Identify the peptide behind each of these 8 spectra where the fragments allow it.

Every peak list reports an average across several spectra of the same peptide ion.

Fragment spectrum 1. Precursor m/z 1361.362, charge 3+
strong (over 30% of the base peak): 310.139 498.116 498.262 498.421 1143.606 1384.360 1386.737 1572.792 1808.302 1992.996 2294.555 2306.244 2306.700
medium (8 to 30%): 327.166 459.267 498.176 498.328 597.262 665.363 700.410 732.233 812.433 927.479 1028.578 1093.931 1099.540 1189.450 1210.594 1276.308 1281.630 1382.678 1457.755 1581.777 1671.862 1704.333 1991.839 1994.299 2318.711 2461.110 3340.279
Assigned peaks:
* 459.267 = y4+
* 700.410 = y6+ +QL
* 1143.606 = y10+
* 665.363 = y12++ +SV
* 1386.737 = y13+ +G
* 1457.755 = y14+ +A
* 1572.792 = y15+ +D
* 1671.862 = y16+ +V
* 1276.308 = y38+++
* 927.479 = b11+
Interpretation: ALAAATTVNGGTVHFKGEVVNAAC[Carbamidomethyl]AVDAGSVDQTVQLGQVR - 90%
Formula: C173H285N53O59S
Monoisotopic mass: 4081.0651 Da

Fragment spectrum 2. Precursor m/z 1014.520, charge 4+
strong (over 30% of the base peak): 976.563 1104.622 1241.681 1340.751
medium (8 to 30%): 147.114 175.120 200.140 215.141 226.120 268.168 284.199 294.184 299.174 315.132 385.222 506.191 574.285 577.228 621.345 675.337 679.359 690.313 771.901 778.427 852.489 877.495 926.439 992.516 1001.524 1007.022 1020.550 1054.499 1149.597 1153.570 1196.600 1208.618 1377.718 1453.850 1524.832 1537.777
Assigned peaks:
* 147.114 = y1+ +K
* 294.184 = y2+ +F
* 1020.550 = y9+
* 1149.597 = y10+ +E
* 1377.718 = y12+ +N[Deamidated]L
* 1001.524 = y18++
* 1208.618 = y22++
* 200.140 = b2+ +AK
* 385.222 = b4+ +NA
* 992.516 = y18-H2O++
* 1537.777 = b30-H2O++
Interpretation: AKNALATIAQAQEESLGDNKPADDLLN[Deamidated]LEGVDRDLAFK - 60%; or another sequence or form - 40%

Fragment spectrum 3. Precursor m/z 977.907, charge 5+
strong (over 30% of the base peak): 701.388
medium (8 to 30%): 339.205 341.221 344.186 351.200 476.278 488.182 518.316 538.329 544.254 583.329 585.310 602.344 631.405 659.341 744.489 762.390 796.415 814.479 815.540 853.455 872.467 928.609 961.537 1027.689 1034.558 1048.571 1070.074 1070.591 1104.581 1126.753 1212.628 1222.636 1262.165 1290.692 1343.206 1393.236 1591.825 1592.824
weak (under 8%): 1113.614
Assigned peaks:
* 476.278 = y4+
* 701.388 = y6+ +PQ
* 351.200 = y6++
* 814.479 = y7+ +I
* 961.537 = y8+ +F
* 1048.571 = y9+ +S
* 1290.692 = y12+ +GGQ
* 1591.825 = y15+ +PGF
* 796.415 = y15++
* 341.221 = b4+
* 602.344 = b6+ +FN
* 1212.628 = b22++
* 1262.165 = b23++ +V
* 1222.636 = y23-H2O++
* 585.310 = b6-NH3+
* 853.455 = b9-H2O+
* 339.205 = internal IPQ
* 544.254 = internal PGFGGQ
* 1592.824 = y15+ isotope
Interpretation: AGLVFNPATPLSYLDYVMDKLDVILLMSVN[Deamidated]PGFGGQSFIPQTLDK - 90%
Formula: C226H350N50O66S2
Monoisotopic mass: 4884.5010 Da

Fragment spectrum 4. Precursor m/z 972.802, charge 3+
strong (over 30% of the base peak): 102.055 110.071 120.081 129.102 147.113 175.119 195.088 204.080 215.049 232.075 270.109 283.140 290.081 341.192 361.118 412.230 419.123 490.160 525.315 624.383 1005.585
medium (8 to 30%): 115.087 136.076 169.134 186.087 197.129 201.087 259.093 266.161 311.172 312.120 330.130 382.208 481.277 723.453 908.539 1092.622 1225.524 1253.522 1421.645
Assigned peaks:
* 147.113 = y1+ +K
* 341.192 = y3+ +GH
* 412.230 = y4+ +A
* 525.315 = y5+ +I
* 624.383 = y6+ +V
* 723.453 = y7+ +V
* 908.539 = y9+ +GQ
* 1005.585 = y10+ +P
* 1092.622 = y11+ +S
* 232.075 = b2+ +AC[Carbamidomethyl]
* 361.118 = b3+ +E
* 490.160 = b4+ +E
* 129.102 = y1-H2O+
* 266.161 = y2-H2O+
* 204.080 = a2+
* 169.134 = internal PV-CO
* 186.087 = internal GQ
* 195.088 = internal GH
* 197.129 = internal PV
* 201.087 = internal EA
* 259.093 = internal EE
* 283.140 = internal PGQ
* 290.081 = internal C[Carbamidomethyl]E
* 311.172 = internal PVN
* 312.120 = internal EEA-H2O
* 330.130 = internal EEA
* 382.208 = internal PGQV
* 419.123 = internal C[Carbamidomethyl]EE
* 481.277 = internal PGQVV
* 102.055 = E immonium
* 110.071 = H immonium
* 120.081 = F immonium
Interpretation: AC[Carbamidomethyl]EEAAEGQVVSPVNFNSPGQVVIAGHK and a sodium ion in place of a proton (+21.982 Da), position not fixed by the fragments - 90%

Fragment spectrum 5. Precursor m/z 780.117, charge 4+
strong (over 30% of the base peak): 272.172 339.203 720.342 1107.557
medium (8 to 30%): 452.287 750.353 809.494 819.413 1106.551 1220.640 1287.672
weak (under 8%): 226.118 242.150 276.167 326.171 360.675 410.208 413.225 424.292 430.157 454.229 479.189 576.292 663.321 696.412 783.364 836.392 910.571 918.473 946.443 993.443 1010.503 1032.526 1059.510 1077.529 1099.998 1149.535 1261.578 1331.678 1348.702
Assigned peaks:
* 276.167 = y2+ +TR
* 413.225 = y3+ +H
* 576.292 = y4+ +Y
* 663.321 = y5+ +S
* 720.342 = y6+ +G
* 360.675 = y6++
* 819.413 = y7+ +V
* 410.208 = y7++
* 918.473 = y8+ +V
* 430.157 = b4+
* 783.364 = b7+ +KPQ
* 1059.510 = b9+ +YL
* 1261.578 = b11+ +SD
* 993.443 = b16++
Interpretation: AENDKPQYLSDWWHQSVN[Deamidated]VVGSYHTR - 98%
Formula: C139H197N39O44
Monoisotopic mass: 3116.4377 Da

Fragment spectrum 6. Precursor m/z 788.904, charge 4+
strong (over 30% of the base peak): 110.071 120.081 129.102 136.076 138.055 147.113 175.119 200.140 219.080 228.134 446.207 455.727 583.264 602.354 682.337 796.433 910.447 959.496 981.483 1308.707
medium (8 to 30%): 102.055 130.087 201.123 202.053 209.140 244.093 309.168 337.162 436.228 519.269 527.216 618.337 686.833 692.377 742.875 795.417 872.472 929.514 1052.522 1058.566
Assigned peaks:
* 147.113 = y1+ +K
* 602.354 = y6+
* 796.433 = y8+ +GH
* 959.496 = y9+ +Y
* 1058.566 = y10+ +V
* 1308.707 = y12+ +HL
* 872.472 = y17++
* 219.080 = b2+ +AM[Oxidation]
* 446.207 = b4+ +VQ
* 583.264 = b5+ +H
* 682.337 = b6+ +V
* 795.417 = b7+ +I
* 910.447 = b8+ +D
* 455.727 = b8++
* 981.483 = b9+ +A
* 1052.522 = b10+ +A
* 129.102 = y1-H2O+
* 130.087 = y1-NH3+
* 519.269 = b5-CH4SO+
* 618.337 = b6-CH4SO+
* 200.140 = internal VQ-CO
* 228.134 = internal VQ
* 337.162 = internal GAAH
* 102.055 = E immonium
* 110.071 = H immonium
* 136.076 = Y immonium
Interpretation: AM[Oxidation]VQHVIDAAN[Deamidated]ELGAAHVHLVYGHGGDLLK - 99%
Formula: C139H218N40O42S
Monoisotopic mass: 3151.5873 Da

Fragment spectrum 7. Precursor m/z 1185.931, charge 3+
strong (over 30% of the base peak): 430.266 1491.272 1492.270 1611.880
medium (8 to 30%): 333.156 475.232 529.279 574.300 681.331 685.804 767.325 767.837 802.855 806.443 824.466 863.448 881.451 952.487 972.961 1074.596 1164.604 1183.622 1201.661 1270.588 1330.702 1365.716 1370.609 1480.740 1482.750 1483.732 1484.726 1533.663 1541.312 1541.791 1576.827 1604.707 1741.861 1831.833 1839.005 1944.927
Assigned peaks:
* 430.266 = y4+
* 824.466 = y8+
* 1201.661 = y11+ +TYI
* 1330.702 = y12+ +E
* 1611.880 = y15+ +PAI
* 806.443 = y15++
* 1839.005 = y17+ +NL
* 681.331 = b8+
* 881.451 = b10+ +SL
* 952.487 = b11+ +A
* 1370.609 = b14+ +C[Carbamidomethyl]EE
* 685.804 = b14++
* 1533.663 = b15+ +Y
* 1604.707 = b16+ +A
* 802.855 = b16++
* 1831.833 = b18+ +LN
* 1944.927 = b19+ +L
* 972.961 = b19++
Interpretation: AGASGHSISLAC[Carbamidomethyl]EEYALNLPAIETYIGHSIPVSK - 90%
Formula: C157H247N41O51S
Monoisotopic mass: 3554.7715 Da

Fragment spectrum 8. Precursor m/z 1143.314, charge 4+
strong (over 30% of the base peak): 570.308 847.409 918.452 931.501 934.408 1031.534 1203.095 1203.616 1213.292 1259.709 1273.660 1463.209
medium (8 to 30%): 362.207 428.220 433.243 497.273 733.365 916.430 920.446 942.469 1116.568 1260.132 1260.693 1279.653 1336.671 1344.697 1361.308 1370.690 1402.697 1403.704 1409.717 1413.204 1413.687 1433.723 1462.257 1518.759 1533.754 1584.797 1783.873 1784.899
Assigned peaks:
* 362.207 = y3+ +NTK
* 433.243 = y4+ +A
* 570.308 = y5+ +H
* 733.365 = y6+ +Y
* 847.409 = y7+ +N
* 918.452 = y8+ +A
* 1031.534 = y9+ +I
* 1273.660 = y11+ +EI
* 1402.697 = y12+ +E
* 1533.754 = y13+ +M
* 1116.568 = y19++
* 1203.616 = y21++ +SS
* 1260.132 = y22++ +L
* 1409.717 = y25++ +EGL
* 1279.653 = y34+++
* 1370.690 = y37+++ +TTA
* 934.408 = b10+
* 1403.704 = b14+
* 1413.204 = b27++
* 942.469 = b27+++
* 1584.797 = b30++ +VLM
* 1336.671 = y24-NH3++
* 916.430 = b10-H2O+
* 1413.687 = b27++ isotope
Interpretation: ANSSTTTAAEPLKMSYVEGLLSSN[Deamidated]QKDVLMEEIIANYHANTK - 90%
Formula: C196H317N51O70S2
Monoisotopic mass: 4569.2255 Da

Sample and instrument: The sample was prepared from Escherichia coli. Fragmentation type: HCD.